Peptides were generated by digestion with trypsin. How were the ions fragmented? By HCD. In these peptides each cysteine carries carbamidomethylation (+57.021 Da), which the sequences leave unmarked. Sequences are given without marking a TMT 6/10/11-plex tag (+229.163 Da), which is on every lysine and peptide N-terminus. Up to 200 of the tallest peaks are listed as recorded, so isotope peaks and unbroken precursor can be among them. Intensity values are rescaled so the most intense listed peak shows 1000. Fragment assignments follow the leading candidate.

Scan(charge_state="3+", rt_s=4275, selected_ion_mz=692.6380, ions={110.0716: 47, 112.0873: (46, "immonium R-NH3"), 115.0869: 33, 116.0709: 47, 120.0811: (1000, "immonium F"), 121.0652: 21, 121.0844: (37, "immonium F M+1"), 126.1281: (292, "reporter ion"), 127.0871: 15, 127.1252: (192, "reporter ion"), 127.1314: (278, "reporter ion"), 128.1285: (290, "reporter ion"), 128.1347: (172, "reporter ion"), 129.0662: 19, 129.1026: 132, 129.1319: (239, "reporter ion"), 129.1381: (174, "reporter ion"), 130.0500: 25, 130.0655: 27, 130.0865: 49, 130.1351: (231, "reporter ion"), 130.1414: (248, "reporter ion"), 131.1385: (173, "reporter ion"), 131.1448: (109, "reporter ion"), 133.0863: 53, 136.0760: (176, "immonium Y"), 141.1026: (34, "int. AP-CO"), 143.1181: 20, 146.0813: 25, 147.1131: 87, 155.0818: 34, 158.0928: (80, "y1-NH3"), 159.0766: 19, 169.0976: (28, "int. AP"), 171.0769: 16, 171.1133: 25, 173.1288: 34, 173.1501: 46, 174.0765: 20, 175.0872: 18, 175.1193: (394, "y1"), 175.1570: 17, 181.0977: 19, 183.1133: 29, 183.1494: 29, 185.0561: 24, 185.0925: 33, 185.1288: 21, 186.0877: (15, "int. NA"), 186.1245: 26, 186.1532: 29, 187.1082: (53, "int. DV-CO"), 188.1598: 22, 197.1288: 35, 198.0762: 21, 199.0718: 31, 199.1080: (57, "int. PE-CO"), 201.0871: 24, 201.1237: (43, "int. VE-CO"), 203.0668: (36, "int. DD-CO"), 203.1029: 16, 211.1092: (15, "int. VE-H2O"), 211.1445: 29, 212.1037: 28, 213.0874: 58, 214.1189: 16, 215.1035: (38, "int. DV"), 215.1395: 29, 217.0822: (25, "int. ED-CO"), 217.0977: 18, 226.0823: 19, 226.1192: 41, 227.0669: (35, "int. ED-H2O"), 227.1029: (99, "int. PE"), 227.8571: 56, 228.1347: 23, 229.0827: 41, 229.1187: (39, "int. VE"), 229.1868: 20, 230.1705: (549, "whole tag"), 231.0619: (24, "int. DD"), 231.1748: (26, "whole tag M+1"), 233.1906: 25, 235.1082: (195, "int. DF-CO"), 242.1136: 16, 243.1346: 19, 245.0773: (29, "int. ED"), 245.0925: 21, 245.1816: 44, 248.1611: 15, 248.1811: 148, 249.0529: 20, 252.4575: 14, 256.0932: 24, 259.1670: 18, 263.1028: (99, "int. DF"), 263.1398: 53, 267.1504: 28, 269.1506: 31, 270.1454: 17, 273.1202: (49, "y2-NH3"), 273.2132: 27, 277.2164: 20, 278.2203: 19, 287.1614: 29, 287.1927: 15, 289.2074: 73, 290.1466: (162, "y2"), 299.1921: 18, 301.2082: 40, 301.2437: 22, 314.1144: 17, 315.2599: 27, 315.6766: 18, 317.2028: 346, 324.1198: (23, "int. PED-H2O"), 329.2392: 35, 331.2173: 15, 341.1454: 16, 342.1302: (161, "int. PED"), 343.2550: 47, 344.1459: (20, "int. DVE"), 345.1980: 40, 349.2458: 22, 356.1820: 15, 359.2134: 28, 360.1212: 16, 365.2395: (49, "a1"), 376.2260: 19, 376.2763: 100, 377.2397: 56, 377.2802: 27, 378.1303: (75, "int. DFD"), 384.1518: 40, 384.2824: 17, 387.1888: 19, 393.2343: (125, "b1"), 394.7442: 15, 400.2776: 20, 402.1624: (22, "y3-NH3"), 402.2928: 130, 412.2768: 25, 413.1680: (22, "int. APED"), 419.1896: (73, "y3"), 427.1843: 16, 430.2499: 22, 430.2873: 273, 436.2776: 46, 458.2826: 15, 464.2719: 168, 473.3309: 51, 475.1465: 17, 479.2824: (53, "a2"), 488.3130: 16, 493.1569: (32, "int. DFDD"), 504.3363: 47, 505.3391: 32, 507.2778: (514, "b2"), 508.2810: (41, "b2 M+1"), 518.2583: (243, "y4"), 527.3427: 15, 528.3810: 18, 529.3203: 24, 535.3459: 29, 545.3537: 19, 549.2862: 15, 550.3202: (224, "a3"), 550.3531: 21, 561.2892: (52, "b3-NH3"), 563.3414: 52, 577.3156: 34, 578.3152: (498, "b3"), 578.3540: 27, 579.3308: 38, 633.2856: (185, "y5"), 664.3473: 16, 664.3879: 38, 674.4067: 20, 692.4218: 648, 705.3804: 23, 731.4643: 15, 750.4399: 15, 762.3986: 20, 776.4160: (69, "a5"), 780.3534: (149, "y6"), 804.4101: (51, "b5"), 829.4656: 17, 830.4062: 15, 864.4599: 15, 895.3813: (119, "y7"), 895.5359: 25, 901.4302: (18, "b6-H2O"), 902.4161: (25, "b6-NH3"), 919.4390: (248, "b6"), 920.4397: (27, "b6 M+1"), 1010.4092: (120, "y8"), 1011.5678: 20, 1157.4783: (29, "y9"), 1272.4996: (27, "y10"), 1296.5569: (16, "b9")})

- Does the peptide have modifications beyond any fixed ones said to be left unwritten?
  Negative.

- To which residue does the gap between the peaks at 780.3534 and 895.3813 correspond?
  The residue matching the gap of 115.0279 is aspartate (D), residue mass 115.0269.

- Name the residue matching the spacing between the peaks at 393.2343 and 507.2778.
  gap=114.0435; residue=asparagine (N); residue mass=114.0429

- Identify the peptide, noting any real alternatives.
  * YNAPEDFDDFDVEDR, probability 99%